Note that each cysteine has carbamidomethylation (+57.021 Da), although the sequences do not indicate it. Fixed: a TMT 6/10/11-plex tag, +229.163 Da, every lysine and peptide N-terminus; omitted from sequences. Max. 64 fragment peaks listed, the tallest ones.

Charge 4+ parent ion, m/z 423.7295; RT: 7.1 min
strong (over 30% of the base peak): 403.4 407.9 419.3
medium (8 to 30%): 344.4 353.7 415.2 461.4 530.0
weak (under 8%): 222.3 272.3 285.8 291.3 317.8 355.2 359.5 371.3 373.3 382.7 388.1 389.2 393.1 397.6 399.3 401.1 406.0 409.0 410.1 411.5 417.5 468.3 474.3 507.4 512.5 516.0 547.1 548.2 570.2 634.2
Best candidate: GRPGPVAGHSQM(ox)PR, probability 0.99
Modifications: oxidation on M12
Elemental formula: C68[13C]4H119N24[15N]O20S
Theoretical neutral mass: 1690.8888 Da
Matched intensity: 17%
Bond coverage: 4 of 13
Taxon: Mus musculus
Measured neutral mass: 1690.889 Da
Order not fixed by the main ion series: G1-G8, Q11-M12, P13-R14
Marked peaks: 530.0 b(9)^2; 461.4 b(8)^2; 353.7 b(9)^3; 634.2 y(5); 317.8 y(5)^2; 547.1 y(4); 272.3 y(2); 401.1 y(3)-H2O

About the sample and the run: Origin (species): Mus musculus. Digestion protease: trypsin. These are CID spectra. Fragments were measured at unit resolution, so match them within 0.5 m/z.